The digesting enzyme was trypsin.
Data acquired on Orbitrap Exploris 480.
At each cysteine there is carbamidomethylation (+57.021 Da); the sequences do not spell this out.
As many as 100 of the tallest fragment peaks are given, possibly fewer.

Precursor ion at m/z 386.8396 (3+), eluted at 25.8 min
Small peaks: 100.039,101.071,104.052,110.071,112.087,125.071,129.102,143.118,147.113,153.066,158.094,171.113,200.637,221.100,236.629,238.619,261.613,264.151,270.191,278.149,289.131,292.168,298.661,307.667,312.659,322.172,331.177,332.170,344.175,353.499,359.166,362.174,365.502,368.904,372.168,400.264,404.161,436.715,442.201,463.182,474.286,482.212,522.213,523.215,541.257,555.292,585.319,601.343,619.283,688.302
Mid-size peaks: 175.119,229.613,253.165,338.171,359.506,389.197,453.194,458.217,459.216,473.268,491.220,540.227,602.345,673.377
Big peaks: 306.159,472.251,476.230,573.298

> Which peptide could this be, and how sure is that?
IRSDM[+15.9949]SM[+15.9949]MR [probable]

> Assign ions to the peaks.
[(472.251, "b4"), (306.159, "y2"), (476.230, "y4-CH4SO"), (389.197, "y3-CH4SO"), (175.119, "y1"), (540.227, "y4"), (453.194, "y3"), (253.165, "b2-NH3"), (236.629, "b4^2+"), (555.292, "b5-CH4SO"), (619.283, "b5"), (289.131, "y2-NH3"), (261.613, "y4-H2O^2+"), (688.302, "b6-H2O"), (270.191, "b2"), (523.215, "y8^2+"), (359.166, "int(RSD)"), (104.052, "imm(M)"), (522.213, "y4-H2O"), (112.087, "imm(R-NH3)"), (158.094, "y1-NH3")]

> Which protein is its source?
Cytochrome b-c1 complex subunit 1, mitochondrial (COR1, P07256), residues 448 to 456.